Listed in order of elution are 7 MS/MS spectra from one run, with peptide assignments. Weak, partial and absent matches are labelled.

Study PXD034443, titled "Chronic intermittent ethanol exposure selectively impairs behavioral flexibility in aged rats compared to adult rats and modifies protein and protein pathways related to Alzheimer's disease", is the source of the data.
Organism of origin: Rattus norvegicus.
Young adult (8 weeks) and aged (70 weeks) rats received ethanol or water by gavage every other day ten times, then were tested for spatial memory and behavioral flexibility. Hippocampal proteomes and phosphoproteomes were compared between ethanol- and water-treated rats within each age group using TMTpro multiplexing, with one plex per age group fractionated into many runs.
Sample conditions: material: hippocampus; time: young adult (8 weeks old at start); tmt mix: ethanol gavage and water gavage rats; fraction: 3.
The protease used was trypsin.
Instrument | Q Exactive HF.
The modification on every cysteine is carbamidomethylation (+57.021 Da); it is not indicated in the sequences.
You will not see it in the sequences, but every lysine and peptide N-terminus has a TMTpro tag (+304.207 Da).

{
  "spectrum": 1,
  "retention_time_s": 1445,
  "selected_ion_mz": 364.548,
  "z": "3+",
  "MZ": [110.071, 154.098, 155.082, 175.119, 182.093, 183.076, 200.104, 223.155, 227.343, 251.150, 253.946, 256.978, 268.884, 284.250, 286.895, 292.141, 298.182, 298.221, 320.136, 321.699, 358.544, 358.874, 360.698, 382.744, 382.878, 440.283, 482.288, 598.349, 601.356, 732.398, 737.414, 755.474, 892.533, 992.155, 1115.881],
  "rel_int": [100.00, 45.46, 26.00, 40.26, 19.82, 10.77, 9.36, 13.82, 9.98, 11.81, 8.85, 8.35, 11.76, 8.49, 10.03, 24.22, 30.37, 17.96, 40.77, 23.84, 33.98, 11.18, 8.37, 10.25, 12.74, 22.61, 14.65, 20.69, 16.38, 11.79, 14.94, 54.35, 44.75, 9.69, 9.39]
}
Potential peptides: not identified
Observed mass: 1090.622 Da

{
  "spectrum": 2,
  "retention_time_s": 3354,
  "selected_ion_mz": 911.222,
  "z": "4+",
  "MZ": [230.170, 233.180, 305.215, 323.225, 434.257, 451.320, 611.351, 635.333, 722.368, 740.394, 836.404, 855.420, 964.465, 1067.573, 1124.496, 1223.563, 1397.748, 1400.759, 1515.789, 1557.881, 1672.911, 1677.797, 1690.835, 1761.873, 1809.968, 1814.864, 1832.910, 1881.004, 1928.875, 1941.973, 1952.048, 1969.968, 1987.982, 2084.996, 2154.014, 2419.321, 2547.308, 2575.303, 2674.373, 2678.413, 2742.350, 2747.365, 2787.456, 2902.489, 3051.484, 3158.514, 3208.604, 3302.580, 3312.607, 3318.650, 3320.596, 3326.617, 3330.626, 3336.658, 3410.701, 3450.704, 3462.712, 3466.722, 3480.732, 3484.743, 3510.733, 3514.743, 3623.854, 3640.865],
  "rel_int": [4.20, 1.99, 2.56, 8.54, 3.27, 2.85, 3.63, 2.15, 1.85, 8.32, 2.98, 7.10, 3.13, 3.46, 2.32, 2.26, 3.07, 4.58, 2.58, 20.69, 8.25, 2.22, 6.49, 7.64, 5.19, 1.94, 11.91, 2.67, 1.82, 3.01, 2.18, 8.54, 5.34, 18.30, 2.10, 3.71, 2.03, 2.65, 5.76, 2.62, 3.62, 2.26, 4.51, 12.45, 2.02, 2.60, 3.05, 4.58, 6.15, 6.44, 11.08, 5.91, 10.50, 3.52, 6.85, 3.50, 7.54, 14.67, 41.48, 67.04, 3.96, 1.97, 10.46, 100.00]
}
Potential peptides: unknown
Observed mass: 3640.859 Da

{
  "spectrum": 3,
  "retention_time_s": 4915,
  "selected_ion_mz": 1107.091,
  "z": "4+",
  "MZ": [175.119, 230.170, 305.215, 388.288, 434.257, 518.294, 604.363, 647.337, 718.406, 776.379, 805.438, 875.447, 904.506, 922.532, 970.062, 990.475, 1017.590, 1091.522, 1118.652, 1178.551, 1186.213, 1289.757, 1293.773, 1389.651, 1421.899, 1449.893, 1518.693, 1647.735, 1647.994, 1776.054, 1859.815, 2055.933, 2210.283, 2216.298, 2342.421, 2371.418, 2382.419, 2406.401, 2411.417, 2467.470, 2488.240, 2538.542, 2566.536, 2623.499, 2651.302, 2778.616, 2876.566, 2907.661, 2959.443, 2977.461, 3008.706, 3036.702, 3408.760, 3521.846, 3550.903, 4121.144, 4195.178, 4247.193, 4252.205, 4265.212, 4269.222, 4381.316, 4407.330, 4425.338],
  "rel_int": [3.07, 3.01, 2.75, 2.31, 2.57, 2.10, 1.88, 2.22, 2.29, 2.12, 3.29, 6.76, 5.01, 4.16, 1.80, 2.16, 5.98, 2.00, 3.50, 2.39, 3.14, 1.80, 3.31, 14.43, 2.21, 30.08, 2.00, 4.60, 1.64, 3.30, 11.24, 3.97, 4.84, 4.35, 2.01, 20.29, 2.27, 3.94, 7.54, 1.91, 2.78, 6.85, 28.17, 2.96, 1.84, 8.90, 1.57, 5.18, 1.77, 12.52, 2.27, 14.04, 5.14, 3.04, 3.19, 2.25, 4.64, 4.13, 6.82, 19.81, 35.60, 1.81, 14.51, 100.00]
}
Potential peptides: unassigned
Observed mass: 4424.335 Da

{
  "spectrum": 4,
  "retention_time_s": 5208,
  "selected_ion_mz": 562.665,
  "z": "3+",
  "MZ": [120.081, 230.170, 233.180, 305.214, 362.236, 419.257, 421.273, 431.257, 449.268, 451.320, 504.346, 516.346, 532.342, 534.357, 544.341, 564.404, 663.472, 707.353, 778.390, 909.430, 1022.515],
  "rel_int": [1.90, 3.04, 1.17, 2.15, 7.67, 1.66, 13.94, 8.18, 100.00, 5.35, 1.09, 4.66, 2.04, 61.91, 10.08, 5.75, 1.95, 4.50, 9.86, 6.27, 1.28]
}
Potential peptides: no confident match
Observed mass: 1684.973 Da

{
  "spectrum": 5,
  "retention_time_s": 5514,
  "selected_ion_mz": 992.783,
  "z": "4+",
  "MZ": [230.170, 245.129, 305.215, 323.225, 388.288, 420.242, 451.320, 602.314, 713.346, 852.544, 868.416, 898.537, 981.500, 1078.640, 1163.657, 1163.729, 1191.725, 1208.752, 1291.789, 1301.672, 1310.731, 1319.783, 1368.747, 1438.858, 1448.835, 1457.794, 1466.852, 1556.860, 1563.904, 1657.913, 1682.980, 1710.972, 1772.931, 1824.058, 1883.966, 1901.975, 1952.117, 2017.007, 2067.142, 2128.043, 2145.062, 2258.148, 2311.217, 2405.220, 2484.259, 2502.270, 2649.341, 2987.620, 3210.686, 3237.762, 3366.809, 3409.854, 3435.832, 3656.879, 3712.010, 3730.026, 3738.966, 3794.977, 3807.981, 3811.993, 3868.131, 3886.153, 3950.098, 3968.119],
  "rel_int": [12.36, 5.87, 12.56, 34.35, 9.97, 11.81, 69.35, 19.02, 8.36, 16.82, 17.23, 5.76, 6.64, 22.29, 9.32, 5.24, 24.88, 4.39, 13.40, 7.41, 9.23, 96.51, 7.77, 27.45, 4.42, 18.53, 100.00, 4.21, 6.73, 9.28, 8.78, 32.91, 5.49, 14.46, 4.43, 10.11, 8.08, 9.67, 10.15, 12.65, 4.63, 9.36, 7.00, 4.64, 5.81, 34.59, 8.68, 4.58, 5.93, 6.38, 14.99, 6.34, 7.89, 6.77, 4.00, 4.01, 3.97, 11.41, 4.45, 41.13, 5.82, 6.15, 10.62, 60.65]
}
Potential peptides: unassigned
Observed mass: 3967.103 Da

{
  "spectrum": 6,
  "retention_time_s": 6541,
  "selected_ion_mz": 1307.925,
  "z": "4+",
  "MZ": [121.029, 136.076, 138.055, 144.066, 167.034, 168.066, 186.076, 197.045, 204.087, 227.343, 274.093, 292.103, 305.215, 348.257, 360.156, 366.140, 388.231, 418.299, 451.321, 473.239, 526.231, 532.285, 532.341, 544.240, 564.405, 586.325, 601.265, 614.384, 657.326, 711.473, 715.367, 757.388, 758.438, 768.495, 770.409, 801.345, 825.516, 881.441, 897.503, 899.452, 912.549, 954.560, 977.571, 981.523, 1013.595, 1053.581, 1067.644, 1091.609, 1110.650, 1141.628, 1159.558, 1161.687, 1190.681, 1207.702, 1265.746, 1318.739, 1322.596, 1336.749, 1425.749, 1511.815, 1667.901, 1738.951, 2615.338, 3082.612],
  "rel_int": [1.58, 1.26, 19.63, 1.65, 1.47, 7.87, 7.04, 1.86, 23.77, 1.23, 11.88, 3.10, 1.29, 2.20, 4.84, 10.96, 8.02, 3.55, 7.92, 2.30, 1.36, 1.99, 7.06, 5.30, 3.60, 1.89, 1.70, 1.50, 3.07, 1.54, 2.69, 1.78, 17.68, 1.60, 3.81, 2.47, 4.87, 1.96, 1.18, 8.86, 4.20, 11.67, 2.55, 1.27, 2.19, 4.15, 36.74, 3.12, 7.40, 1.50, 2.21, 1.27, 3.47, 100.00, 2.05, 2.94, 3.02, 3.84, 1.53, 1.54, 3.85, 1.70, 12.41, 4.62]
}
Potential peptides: none found
Observed mass: 5227.671 Da

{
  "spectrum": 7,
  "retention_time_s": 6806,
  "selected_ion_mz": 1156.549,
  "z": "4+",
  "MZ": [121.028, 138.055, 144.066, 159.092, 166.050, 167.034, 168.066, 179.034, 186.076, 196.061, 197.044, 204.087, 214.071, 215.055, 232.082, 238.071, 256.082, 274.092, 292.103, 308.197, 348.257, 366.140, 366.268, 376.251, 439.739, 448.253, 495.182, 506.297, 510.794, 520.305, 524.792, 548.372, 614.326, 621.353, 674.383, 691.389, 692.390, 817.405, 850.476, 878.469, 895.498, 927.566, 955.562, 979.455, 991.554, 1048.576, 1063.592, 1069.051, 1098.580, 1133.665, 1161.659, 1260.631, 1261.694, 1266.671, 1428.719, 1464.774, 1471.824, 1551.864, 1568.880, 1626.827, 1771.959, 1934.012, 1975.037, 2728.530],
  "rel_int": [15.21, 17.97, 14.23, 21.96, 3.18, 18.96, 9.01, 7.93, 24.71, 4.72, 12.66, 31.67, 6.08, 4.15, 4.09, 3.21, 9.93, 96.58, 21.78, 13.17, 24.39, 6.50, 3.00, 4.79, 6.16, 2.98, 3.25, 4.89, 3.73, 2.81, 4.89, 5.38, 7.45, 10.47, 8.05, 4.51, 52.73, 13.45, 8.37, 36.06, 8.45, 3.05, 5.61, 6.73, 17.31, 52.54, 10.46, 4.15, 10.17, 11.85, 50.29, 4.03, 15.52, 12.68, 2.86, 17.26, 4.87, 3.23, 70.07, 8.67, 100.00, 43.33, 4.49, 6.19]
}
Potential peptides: unidentified
Observed mass: 4622.167 Da